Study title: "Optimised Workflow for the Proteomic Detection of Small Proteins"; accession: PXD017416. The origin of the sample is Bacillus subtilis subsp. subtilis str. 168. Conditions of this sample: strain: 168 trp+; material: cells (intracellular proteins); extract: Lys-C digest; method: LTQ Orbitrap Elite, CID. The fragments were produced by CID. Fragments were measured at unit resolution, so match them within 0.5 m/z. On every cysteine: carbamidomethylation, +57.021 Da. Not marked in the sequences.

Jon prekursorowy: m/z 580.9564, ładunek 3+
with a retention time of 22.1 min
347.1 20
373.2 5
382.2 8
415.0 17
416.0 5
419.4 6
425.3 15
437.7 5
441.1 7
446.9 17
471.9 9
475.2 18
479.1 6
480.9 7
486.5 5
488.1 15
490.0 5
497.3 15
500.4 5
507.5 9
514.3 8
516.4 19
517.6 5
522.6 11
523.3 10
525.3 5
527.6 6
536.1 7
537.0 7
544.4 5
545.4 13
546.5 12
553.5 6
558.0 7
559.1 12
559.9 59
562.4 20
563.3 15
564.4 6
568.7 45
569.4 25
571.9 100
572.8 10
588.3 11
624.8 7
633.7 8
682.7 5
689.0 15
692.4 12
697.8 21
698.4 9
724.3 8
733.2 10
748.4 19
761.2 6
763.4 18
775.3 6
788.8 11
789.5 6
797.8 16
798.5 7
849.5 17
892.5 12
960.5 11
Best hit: SVRTTFAETCLQAEK (0.99)
Mods: only the fixed ones | Formula: C73H121N21O26S | Precursor error: -2.2 ppm | Share of listed intensity explained: 35% | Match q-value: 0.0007 | Protein match: Phosphoserine phosphatase (serB, P94512)
Annotation:
347.1	y3 +AEK
475.2	y4 +Q
588.3	y5 +L
748.4	y6 +C
849.5	y7 +T
425.3	y7(2+)
490.0	y8(2+) +E
525.3	y9(2+) +A
545.4	b5
692.4	b6 +F
763.4	b7 +A
382.2	b7(2+)
892.5	b8 +E
446.9	b8(2+)
497.3	b9(2+) +T
633.7	b11(2+) +CL
697.8	b12(2+) +Q
797.8	b14(2+) +AE
568.7	b10-H2O(2+) or b10-NH3(2+)